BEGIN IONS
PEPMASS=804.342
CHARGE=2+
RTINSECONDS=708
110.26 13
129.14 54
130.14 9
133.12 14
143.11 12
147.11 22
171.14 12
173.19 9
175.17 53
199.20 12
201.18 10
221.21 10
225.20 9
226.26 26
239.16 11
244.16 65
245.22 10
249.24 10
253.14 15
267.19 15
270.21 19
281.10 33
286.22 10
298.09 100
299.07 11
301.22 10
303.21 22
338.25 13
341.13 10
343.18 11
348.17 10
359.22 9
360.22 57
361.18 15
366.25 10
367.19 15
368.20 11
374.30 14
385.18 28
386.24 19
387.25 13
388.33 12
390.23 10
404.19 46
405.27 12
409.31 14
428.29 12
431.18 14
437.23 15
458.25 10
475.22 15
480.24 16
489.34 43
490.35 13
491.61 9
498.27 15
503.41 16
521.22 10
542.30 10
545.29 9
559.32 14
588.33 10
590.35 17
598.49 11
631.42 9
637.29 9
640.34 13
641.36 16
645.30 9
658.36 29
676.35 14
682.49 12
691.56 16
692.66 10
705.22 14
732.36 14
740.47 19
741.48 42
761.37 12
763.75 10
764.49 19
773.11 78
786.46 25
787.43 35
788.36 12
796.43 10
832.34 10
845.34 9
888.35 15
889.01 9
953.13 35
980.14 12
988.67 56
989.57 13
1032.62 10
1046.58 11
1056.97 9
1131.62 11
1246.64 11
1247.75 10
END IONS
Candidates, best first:
  C[Carbamidomethyl]HSIM[Oxidation]NC[Carbamidomethyl]VSVC[Carbamidomethyl]PK	near certain, 99%
Modifications: carbamidomethylation on C1, oxidation on M5, carbamidomethylation on C7 and carbamidomethylation on C11; Chemical formula: C63H106N20O21S4; Calculated monoisotopic mass: 1606.6724 Da; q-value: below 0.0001; Organism: Escherichia coli; Observed mass: 1606.669 Da
Interpreted peaks: 147.11 y1, 244.16 y2, 404.19 y3, 503.41 y4, 590.35 y5, 298.09 b2, 385.18 b3, 498.27 b4, 645.30 b5, 129.14 y1-18, 832.34 y7-17, 367.19 b3-18, 480.24 b4-18, 133.12 a1, 405.27 y3 M+1

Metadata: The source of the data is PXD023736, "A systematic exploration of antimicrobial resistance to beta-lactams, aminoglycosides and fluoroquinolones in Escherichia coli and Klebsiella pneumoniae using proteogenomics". Species of origin: Escherichia coli. Recorded for this sample: material: cell pellet; medium: Mueller-Hinton II broth; time: overnight culture. Enzyme: trypsin. Precursors were fragmented using HCD; instrument: Orbitrap Fusion Lumos. Fragment m/z values are accurate only to about 0.5.